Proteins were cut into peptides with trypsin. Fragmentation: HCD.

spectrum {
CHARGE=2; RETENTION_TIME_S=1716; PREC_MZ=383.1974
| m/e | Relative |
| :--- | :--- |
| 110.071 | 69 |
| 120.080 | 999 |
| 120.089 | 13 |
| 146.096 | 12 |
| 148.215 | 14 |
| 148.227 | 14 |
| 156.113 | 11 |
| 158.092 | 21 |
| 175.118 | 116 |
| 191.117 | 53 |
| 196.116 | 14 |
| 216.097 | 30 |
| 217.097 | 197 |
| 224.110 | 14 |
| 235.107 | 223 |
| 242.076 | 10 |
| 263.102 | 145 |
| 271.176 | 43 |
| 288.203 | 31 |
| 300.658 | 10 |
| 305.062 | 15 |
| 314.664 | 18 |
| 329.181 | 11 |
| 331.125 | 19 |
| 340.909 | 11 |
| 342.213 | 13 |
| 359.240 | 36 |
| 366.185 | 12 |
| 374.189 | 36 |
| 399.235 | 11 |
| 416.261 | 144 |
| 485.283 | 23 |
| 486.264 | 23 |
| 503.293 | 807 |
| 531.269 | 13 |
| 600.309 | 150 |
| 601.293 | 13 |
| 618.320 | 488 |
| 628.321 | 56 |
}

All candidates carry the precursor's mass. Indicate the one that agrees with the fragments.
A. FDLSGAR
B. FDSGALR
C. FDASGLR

Option B. Matches among the b and y ions: 4 for A, 7 for B and 5 for C.

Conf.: confident
Peak annotations:
175.118: y1+
288.203: y2+
359.240: y3+
416.261: y4+
503.293: y5+
618.320: y6+
263.102: b2+
158.092: y1-NH3+
271.176: y2-NH3+
342.213: y3-NH3+
399.235: y4-NH3+
485.283: y5-H2O+
486.264: y5-NH3+
600.309: y6-H2O+
601.293: y6-NH3+
300.658: y6-H2O++
235.107: a2+
374.189: precursor-H2O++
216.097: SGA internal
329.181: SGAL internal
331.125: DSGA internal
120.080: imm F